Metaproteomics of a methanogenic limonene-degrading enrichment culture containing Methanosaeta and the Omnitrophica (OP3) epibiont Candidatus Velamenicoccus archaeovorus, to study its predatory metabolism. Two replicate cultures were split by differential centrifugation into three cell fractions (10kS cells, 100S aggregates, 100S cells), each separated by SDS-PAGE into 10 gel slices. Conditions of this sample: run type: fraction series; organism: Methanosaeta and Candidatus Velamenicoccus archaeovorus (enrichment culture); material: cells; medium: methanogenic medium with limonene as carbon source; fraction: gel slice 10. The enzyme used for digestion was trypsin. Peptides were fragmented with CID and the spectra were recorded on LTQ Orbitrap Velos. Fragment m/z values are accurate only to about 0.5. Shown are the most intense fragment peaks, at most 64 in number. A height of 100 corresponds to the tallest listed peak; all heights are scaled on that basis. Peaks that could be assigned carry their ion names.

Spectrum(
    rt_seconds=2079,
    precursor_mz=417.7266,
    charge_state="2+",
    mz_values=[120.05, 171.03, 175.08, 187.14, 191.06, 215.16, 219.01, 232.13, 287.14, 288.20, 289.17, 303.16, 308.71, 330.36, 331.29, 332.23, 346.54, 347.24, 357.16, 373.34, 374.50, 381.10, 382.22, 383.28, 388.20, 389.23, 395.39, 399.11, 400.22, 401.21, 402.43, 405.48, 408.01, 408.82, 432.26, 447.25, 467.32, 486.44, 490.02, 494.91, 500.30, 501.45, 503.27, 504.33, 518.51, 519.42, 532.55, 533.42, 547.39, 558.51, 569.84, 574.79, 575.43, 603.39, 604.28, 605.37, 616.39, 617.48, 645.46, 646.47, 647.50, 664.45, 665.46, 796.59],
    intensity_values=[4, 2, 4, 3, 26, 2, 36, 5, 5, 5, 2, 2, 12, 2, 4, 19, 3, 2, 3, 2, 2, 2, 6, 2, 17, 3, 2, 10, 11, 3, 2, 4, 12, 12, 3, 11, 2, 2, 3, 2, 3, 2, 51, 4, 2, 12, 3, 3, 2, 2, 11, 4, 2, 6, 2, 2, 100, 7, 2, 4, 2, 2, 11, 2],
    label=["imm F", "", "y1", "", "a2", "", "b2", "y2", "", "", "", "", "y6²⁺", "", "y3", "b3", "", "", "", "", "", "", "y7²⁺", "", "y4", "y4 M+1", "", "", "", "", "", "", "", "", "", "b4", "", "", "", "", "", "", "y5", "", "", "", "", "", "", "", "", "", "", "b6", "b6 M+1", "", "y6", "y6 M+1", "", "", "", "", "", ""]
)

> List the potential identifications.
AFIDGVGR
Probability correct: 99%

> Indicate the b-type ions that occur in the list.
b2, b3, b4 and b6.

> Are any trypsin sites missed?
No.

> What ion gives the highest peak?
The peak at m/z 616.39 belongs to y6, i.e. the last 6 residues (IDGVGR), charge 1+.